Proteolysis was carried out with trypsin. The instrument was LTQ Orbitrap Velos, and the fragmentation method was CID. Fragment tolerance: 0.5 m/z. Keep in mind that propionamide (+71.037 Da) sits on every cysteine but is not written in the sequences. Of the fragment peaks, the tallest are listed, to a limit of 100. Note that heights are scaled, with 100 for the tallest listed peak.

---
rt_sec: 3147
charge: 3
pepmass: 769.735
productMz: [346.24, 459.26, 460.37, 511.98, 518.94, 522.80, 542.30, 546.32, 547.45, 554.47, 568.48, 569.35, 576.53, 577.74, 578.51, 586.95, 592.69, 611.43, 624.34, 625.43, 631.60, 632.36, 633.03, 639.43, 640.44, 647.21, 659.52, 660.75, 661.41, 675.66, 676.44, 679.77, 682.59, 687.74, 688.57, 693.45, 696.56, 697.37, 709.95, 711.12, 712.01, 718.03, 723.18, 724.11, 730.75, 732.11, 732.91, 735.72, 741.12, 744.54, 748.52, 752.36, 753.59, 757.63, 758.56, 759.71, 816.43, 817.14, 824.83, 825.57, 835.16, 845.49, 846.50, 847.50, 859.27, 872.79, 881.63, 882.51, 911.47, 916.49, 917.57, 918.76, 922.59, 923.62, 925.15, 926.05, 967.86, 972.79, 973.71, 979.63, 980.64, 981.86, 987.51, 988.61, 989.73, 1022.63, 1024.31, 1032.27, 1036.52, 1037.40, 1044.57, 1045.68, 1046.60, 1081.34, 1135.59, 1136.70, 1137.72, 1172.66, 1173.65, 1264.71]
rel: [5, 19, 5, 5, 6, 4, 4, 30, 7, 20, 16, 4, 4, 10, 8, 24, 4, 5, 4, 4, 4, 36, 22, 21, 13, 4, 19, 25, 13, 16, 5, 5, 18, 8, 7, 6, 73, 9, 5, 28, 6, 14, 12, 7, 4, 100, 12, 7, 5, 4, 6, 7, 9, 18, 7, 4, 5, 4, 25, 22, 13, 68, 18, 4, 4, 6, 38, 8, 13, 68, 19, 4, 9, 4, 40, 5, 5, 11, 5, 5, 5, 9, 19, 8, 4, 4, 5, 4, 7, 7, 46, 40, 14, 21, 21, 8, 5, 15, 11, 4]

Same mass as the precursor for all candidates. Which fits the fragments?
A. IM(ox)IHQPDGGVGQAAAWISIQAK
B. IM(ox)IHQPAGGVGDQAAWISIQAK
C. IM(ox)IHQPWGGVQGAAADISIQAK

IM(ox)IHQPWGGVQGAAADISIQAK, choice C. Matches (b and y ions) = 21 for A, 21 for B and 32 for C.

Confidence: confident
Interpreted peaks: {"y4": 459.26, "y4 isotope": 460.37, "y11++": 522.80, "y5": 546.32, "y5 isotope": 547.45, "b10++": 568.48, "y12++": 586.95, "b11++": 632.36, "b5 or y19-H2O+++": 639.43, "y6": 659.52, "b12++": 660.75, "y15++": 693.45, "b13++": 696.56, "b14++": 732.11, "b16++": 824.83, "y17++": 835.16, "y8": 845.49, "y8 isotope": 846.50, "b17++": 881.63, "y9": 916.49, "y9 isotope": 917.57, "b7": 922.59, "b7 isotope": 923.62, "b18++": 925.15, "y10": 987.51, "y10 isotope": 988.61, "b9": 1036.52, "y11": 1044.57, "b21++": 1081.34, "b10": 1135.59, "b10 isotope": 1136.70, "y12": 1172.66, "y12 isotope": 1173.65}